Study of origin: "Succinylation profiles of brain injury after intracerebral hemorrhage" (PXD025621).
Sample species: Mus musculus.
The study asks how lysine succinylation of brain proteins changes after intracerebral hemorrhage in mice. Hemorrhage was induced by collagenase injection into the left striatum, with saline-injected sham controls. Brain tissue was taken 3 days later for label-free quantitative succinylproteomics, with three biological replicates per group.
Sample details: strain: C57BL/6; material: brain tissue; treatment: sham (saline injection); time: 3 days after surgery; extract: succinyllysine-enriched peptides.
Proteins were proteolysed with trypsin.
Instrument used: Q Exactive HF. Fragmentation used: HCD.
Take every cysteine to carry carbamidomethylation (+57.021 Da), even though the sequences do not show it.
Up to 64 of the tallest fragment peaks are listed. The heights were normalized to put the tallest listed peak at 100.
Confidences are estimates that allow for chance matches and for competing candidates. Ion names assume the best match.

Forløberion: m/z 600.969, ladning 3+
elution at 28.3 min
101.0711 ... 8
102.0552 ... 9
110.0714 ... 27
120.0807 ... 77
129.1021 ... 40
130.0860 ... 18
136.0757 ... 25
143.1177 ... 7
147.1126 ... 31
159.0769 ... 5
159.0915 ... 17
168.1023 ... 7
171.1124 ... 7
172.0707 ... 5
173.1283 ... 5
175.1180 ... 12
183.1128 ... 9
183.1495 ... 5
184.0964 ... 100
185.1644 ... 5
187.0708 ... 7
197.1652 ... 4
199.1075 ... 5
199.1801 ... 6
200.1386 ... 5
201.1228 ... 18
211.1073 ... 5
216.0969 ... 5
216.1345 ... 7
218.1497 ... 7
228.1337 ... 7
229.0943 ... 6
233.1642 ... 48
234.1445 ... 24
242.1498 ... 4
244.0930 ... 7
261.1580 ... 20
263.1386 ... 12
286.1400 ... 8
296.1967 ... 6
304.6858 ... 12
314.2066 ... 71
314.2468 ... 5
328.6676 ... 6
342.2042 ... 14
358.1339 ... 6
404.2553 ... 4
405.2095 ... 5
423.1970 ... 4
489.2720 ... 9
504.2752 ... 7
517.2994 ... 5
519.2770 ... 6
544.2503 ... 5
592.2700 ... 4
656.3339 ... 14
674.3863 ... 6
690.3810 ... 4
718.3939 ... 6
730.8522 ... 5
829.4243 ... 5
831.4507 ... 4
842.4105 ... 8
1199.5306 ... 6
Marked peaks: imm(E) (102.0552), imm(H) (110.0714), imm(F) (120.0807), y1-H2O (129.1021), y1-NH3 (130.0860), AV-CO internal (143.1177), y1 (147.1126), DA-CO internal (159.0769), imm(W) (159.0915), AV internal (171.1124), DA internal (187.0708), IN-CO internal (200.1386), a1 (201.1228), NE-CO internal (216.0969), y2-H2O (216.1345), IN internal (228.1337), NN internal (229.0943), LF-CO internal (233.1642), y2 (234.1445), NE internal (244.0930), LF internal (261.1580), DAV internal (286.1400), a2 (314.2066), y6(2+) (328.6676), b2 (342.2042), NNE internal (358.1339), y4 (404.2553), HDAV internal (423.1970), b3 (489.2720), y5 (519.2770), y6 (656.3339), y7 (842.4105), y10 (1199.5306)
Shortlist:
#1 K[Succinyl]LFINNEWHDAVSK (0.90)
Modifications: succinylation on K1 | Molecular formula: C82H121N21O25 | Calculated mass: 1799.8842 Da | Share of listed intensity explained: 64% | Cleavages seen: 9 of 13 | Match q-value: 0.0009 | Source protein: Aldehyde dehydrogenase X, mitochondrial (Aldh1b1, Q9CZS1) | Position in protein: 40-53